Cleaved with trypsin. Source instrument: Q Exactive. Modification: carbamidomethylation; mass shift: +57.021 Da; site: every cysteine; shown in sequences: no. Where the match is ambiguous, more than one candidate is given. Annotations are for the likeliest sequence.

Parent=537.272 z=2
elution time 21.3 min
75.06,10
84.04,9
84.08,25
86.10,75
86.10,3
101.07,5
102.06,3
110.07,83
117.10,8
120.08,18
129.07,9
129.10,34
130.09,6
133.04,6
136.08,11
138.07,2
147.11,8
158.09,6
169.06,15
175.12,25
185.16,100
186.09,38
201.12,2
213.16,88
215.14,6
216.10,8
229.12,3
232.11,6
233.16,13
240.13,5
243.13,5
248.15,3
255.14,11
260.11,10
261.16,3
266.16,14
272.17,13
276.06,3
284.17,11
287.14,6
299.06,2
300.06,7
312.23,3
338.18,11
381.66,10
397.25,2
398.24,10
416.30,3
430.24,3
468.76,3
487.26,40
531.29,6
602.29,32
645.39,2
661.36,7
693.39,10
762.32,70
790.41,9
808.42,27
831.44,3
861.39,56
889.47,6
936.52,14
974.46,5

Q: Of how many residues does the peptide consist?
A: 10 residues long.

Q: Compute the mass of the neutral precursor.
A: 1072.529 Da, from (m/z − 1.00728) × 2.

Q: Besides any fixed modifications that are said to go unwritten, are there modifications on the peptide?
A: Nope.

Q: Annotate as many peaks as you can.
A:
* 175.12 = y1 +R
* 272.17 = y2 +P
* 430.24 = y4 +GT
* 487.26 = y5 +G
* 602.29 = y6 +D
* 762.32 = y7 +C
* 381.66 = y7^2
* 861.39 = y8 +V
* 974.46 = y9 +L
* 213.16 = b2 +VL
* 312.23 = b3 +V
* 158.09 = y1-17
* 255.14 = y2-17
* 185.16 = a2
* 216.10 = internal GGT
* 232.11 = internal VC-28
* 260.11 = internal VC
* 276.06 = internal CD
* 86.10 = imm. L/I
* 133.04 = imm. C(cam)

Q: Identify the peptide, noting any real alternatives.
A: VLVCDGGTPR
Chance of being right: 0.99

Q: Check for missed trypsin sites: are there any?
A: No site was missed.

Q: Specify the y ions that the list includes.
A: y1, y2, y4, y5, y6, y7, y8 and y9.

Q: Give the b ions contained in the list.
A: b2 and b3.